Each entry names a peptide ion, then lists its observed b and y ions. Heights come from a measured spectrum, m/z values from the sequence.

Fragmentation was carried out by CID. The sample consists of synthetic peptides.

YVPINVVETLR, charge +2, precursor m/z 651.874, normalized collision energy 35
263.139   0.05 = b2
288.203   0.01 = y2
360.192   0.01 = b3
389.251   0.01 = y3
472.282   0.01 = y8^2
473.276   0.01 = b4
518.293   0.02 = y4
520.809   1.00 = y9^2
570.343   0.01 = y10^2
587.319   0.01 = b5
617.362   0.03 = y5
686.387   0.01 = b6
716.430   0.01 = y6
785.456   0.01 = b7
830.473   0.03 = y7
914.498   0.01 = b8
943.557   0.01 = y8
1015.546   0.01 = b9
1040.610   0.28 = y9
1128.630   0.01 = b10
1139.678   0.01 = y10

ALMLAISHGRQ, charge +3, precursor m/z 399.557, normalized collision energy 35
147.076   0.04 = y1
152.092   0.01 = y2^2
185.128   0.09 = b2
249.133   0.01 = y4^2
292.649   0.01 = y5^2
303.178   0.01 = y2
316.169   0.02 = b3
349.191   0.01 = y6^2
360.199   0.01 = y3
384.709   0.07 = y7^2
419.236   0.01 = b8^2
429.253   0.01 = b4
441.251   0.14 = y8^2
500.290   0.01 = b5
506.771   1.00 = y9^2
525.797   0.02 = b10^2
563.313   0.02 = y10^2
584.290   0.01 = y5
613.374   0.01 = b6
697.374   0.01 = y6
700.406   0.01 = b7
768.411   0.01 = y7
881.495   0.01 = y8
894.487   0.01 = b9

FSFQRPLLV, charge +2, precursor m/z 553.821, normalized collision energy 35
231.170   0.07 = y2
235.108   0.05 = b2
333.672   0.01 = b5^2
344.254   0.01 = y3
363.237   0.01 = y6^2
382.176   0.01 = b3
382.198   0.01 = b6^2
436.771   0.11 = y7^2
441.307   0.20 = y4
480.287   0.05 = y8^2
495.282   1.00 = b8^2
510.235   0.08 = b4
597.408   0.12 = y5
666.336   0.16 = b5
725.467   0.07 = y6
763.389   0.01 = b6
872.535   0.14 = y7
876.473   0.10 = b7
959.567   0.02 = y8
989.557   0.06 = b8

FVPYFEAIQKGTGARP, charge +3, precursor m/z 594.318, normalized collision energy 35
172.108   0.01 = y3^2
247.144   0.10 = b2
251.143   0.01 = y5^2
272.172   0.01 = y2
343.209   0.01 = y3
344.197   0.01 = b3
400.230   0.02 = y4
407.730   0.01 = y8^2
464.272   0.01 = y9^2
499.791   0.01 = y10^2
501.278   0.01 = y5
558.299   0.01 = y6
564.312   0.01 = y11^2
612.327   0.01 = b10^2
637.846   0.01 = y12^2
640.837   0.01 = b11^2
654.329   0.01 = b5
686.394   0.01 = y7
691.361   0.03 = b12^2
719.378   0.02 = y13^2
719.872   0.02 = b13^2
755.390   0.01 = b14^2
767.904   1.00 = y14^2
783.371   0.01 = b6
814.453   0.01 = y8
817.438   0.01 = y15^2
833.441   0.03 = b15^2
854.408   0.01 = b7
927.537   0.01 = y9
967.492   0.01 = b8
1095.551   0.01 = b9

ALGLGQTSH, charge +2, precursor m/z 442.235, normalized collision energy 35
156.077   0.02 = y1
185.128   0.24 = b2
242.150   0.18 = b3
243.109   0.05 = y2
265.122   0.01 = y5^2
321.664   0.01 = y6^2
344.156   0.08 = y3
350.175   0.20 = y7^2
355.234   0.29 = b4
406.717   0.10 = y8^2
412.255   0.09 = b5
472.215   0.06 = y4
529.237   0.67 = y5
540.314   0.04 = b6
641.362   0.04 = b7
642.321   0.08 = y6
699.342   1.00 = y7
728.394   0.02 = b8
812.426   0.01 = y8

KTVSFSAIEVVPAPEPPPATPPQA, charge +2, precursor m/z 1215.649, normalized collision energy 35
412.219   0.18 = y4
416.250   0.01 = b4
513.267   0.02 = y5
563.319   0.01 = b5
584.304   0.01 = y6
629.856   0.01 = b12^2
650.351   0.01 = b6
665.374   0.01 = b13^2
681.357   0.02 = y7
721.388   0.01 = b7
778.409   0.03 = y8
778.422   0.03 = b15^2
826.948   0.01 = b16^2
834.472   0.06 = b8
875.462   0.48 = y9
875.475   0.48 = b17^2
959.520   0.01 = b19^2
963.515   0.05 = b9
1004.505   0.01 = y10
1010.044   0.01 = b20^2
1058.570   0.01 = b21^2
1062.583   0.25 = b10
1101.557   0.17 = y11
1161.651   1.00 = b11
1171.126   0.03 = b23^2
1172.595   0.04 = y12
1258.704   0.02 = b12
1269.647   0.83 = y13
1329.741   0.17 = b13
1368.716   0.20 = y14
1426.794   0.01 = b14
1467.784   0.02 = y15
1555.837   0.25 = b15
1596.827   0.03 = y16
1652.889   0.01 = b16
1709.911   0.01 = y17
1749.942   0.01 = b17
1780.948   0.01 = y18
1846.995   0.01 = b18
1867.980   0.01 = y19
1918.032   0.03 = b19

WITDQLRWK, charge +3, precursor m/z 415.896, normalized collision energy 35
147.113   0.02 = y1
167.100   0.01 = y2^2
245.150   0.03 = y3^2
300.171   0.07 = b2
301.692   0.09 = y4^2
333.192   0.01 = y2
365.722   0.17 = y5^2
401.218   0.45 = b3
423.235   0.06 = y6^2
457.248   0.01 = b7^2
473.759   1.00 = y7^2
489.293   0.01 = y3
516.245   0.02 = b4
530.301   0.31 = y8^2
602.377   0.01 = y4
644.304   0.01 = b5
730.436   0.01 = y5
757.388   0.01 = b6
845.463   0.01 = y6
913.489   0.01 = b7
946.510   0.01 = y7

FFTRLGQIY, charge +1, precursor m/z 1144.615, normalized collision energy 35
396.192   0.05 = b3
423.224   0.01 = y3
480.245   0.01 = y4
552.293   0.40 = b4
593.329   0.04 = y5
665.377   0.08 = b5
722.398   0.22 = b6
749.430   0.14 = y6
850.457   1.00 = b7
850.478   1.00 = y7
963.541   0.88 = b8
997.547   0.06 = y8

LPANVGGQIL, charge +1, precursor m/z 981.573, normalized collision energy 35
282.181   0.01 = b3
373.245   0.01 = y3
396.224   0.07 = b4
430.266   0.01 = y4
487.287   0.02 = y5
495.293   0.28 = b5
552.314   0.14 = b6
586.356   0.08 = y6
609.336   0.06 = b7
700.399   0.09 = y7
737.394   0.69 = b8
771.436   0.04 = y8
850.478   1.00 = b9
868.489   0.23 = y9

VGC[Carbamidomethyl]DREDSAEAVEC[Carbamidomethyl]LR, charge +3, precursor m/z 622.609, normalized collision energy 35
175.119   0.01 = y1
224.620   0.01 = y3^2
288.203   0.05 = y2
289.142   0.03 = y4^2
294.632   0.01 = b5^2
317.128   0.01 = b3
338.676   0.09 = y5^2
359.153   0.01 = b6^2
374.195   0.04 = y6^2
416.666   0.20 = b7^2
432.155   0.03 = b4
438.716   0.02 = y7^2
448.234   0.25 = y3
460.182   0.05 = b8^2
474.234   0.03 = y8^2
495.701   0.06 = b9^2
517.750   0.03 = y9^2
560.222   0.40 = b10^2
577.276   0.86 = y4
588.256   0.06 = b5
595.741   1.00 = b11^2
645.275   0.28 = b12^2
676.345   0.63 = y5
709.796   0.22 = b13^2
717.298   0.03 = b6
747.382   0.49 = y6
775.349   0.27 = y13^2
789.812   0.04 = b14^2
832.325   0.05 = b7
846.354   0.35 = b15^2
876.424   0.13 = y7
883.875   0.05 = y15^2
919.357   0.03 = b8
947.461   0.02 = y8
990.395   0.08 = b9
1034.494   0.03 = y9
1119.437   0.06 = b10
1149.521   0.01 = y10
1190.474   0.06 = b11
1289.543   0.02 = b12